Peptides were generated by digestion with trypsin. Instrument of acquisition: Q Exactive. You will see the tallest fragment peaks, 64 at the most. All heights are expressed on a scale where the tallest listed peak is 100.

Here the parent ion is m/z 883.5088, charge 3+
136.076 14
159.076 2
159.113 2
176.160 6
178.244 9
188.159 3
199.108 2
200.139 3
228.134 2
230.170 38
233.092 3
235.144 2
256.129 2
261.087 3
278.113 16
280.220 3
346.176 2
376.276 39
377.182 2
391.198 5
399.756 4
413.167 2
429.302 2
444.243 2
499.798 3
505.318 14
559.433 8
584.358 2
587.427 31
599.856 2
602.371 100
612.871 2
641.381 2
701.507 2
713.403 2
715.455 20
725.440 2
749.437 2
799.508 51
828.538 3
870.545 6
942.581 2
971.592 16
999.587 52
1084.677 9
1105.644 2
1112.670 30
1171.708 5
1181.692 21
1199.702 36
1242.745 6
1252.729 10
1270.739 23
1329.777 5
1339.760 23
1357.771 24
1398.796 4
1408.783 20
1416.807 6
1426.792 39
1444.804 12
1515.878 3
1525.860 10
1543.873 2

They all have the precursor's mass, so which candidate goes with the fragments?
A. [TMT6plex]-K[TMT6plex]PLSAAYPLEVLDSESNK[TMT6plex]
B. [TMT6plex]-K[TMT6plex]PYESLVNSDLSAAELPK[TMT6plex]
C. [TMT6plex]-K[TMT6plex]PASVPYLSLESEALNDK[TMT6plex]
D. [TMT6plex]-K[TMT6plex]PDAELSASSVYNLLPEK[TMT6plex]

D, peptide [TMT6plex]-K[TMT6plex]PDAELSASSVYNLLPEK[TMT6plex].

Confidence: firm
Fragment annotation:
mz,ion
376.276,y(1)+
505.318,y(2)+
602.371,y(3)+
715.455,y(4)+
828.538,y(5)+
942.581,y(6)+
1105.644,y(7)+
587.427,b(1)+
799.508,b(3)+
870.545,b(4)+
999.587,b(5)+
1112.670,b(6)+
1199.702,b(7)+
1270.739,b(8)+
1357.771,b(9)+
1444.804,b(10)+
1543.873,b(11)+
584.358,y(3)-H2O+
1181.692,b(7)-H2O+
1252.729,b(8)-H2O+
1339.760,b(9)-H2O+
1426.792,b(10)-H2O+
1525.860,b(11)-H2O+
559.433,a(1)+
971.592,a(5)+
1084.677,a(6)+
1171.708,a(7)+
1242.745,a(8)+
1329.777,a(9)+
1416.807,a(10)+
1515.878,a(11)+
159.076,int(SA)
200.139,int(NL-CO)
228.134,int(NL)
278.113,int(YN)
377.182,int(VYN)
391.198,int(YNL)
413.167,int(PDAE)
136.076,imm(Y)
230.170,whole tag